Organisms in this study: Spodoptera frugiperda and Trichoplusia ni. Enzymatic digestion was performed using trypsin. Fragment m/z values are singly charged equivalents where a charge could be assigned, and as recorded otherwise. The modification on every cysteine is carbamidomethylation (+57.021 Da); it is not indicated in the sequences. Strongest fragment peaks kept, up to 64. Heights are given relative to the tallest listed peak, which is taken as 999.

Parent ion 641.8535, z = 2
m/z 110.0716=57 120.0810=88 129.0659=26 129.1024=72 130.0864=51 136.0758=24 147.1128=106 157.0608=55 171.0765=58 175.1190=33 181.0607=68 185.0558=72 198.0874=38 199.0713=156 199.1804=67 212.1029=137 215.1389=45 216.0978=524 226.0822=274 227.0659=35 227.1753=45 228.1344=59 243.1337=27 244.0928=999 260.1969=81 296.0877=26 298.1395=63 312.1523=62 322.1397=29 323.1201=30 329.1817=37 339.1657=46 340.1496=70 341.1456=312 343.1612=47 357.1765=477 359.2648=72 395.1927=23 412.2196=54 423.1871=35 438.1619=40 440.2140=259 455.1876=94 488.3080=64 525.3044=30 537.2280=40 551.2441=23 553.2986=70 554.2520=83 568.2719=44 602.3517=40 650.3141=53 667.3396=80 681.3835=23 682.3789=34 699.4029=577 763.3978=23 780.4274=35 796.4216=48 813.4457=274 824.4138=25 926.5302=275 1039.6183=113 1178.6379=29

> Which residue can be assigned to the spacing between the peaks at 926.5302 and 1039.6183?
Between the peaks lies a gap of 113.0881, matching leucine or isoleucine (L/I), for which the residue mass is 113.0841.

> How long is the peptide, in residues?
11 residues.

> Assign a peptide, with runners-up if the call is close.
#1 NEILNPNEVLK (99%)

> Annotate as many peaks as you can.
244.09	b2
699.40	y6
216.10	a2
357.18	b3
341.15	int. PNE
926.53	y8
226.08	b2-H2O
813.45	y7
440.21	int. PNEV
212.10	int. NP
1039.62	y9
147.11	y1
455.19	int. NPNE
260.20	y2
359.26	y3
129.10	y1-H2O
553.30	int. PNEVL
340.15	b3-NH3
199.18	int. IL-CO
488.31	y4
228.13	int. LN
130.09	y1-NH3
796.42	y7-NH3
343.16	int. NEV
339.17	b3-H2O
215.14	int. EI-CO
227.18	int. IL
602.35	y5
329.18	a3
227.07	b2-NH3
682.38	y6-NH3
243.13	int. EI

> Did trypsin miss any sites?
Missed cleavages: none.